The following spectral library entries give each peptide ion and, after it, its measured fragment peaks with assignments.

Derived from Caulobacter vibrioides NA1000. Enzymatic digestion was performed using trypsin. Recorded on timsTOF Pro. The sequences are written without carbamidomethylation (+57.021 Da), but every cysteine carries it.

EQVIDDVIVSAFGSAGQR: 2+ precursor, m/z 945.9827
880.425,100 [y(9)]
979.494,71 [y(10)]
722.355,59 [y(7)]
799.385,51 [b(7)]
357.176,48 [b(3)]
781.376,36 [b(7)-H2O]
575.290,36 [y(6)]
1092.583,30 [y(11)]
328.188,29 [internal-VID]
793.391,25 [y(8)]
311.169,24
258.105,24 [b(2)]
682.300,23 [b(6)-H2O]
1306.679,22 [y(13)]
1891.954,22
443.216,19 [internal-VIDD]
655.368,18
913.463,18
357.187,15
542.284,15
442.266,14 [a(4)]
700.312,13 [b(6)]
339.166,12 [b(3)-H2O]
585.284,11 [b(5)]
567.266,10 [b(5)-H2O]
452.255,10 [b(4)-H2O]
1421.692,10 [y(14)]
1191.650,10 [y(12)]
312.154,9
894.451,9 [b(8)-H2O]
470.260,9 [b(4)]
641.349,8
1099.585,8
652.367,8
685.310,8
425.258,7
241.099,7
668.393,7
771.351,6
937.965,6
1078.619,6
936.961,6 [precursor-H2O++]
309.082,6
345.148,6
674.810,6
859.457,6
671.314,5
759.889,5
415.224,5
424.250,5
425.206,5
458.264,5
360.201,5 [y(3)]
460.184,5
668.285,5
666.289,5
1073.489,5
216.142,5
268.166,5
656.328,5
867.442,5
429.196,5
1059.567,5
539.275,5
Est. probability: 0.99

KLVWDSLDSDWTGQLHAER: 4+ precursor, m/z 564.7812
810.419,100 [y(7)]
729.399,64 [b(6)]
809.408,56
456.238,53 [y(8)++]
512.255,53 [y(4)]
911.474,51 [y(8)]
625.331,39 [b(5)-NH3]
711.381,26 [b(6)-H2O]
642.366,25 [b(5)]
549.276,22 [y(9)++]
653.301,20
682.375,18
699.307,17 [y(12)-NH3++]
625.347,17 [y(5)]
708.319,17
314.580,16
323.148,16
428.202,16
649.881,16
531.353,16
672.771,16
788.422,16
641.804,15 [y(11)-NH3++]
388.192,15
543.294,15
342.253,15
618.293,15
316.152,15 [internal-DSL]
589.797,15
728.296,15
741.855,15
988.385,14
523.324,14
727.796,14
496.648,14
607.289,14 [y(10)++ 13C]
730.832,14
789.885,14
531.707,13
447.728,13 [y(8)-NH3++]
470.673,13
514.270,13 [internal-LVWD]
518.102,13
473.174,13
710.791,13
390.170,13
418.622,13
478.213,13
598.126,13
703.858,13
808.387,13
482.315,12
541.281,12
242.187,12 [b(2)]
519.260,12
328.100,12
568.310,12
644.366,12
660.293,12
735.403,12 [y(6)-H2O]
280.127,12
606.786,12 [y(10)++]
507.609,11
853.331,11
Est. probability: 0.99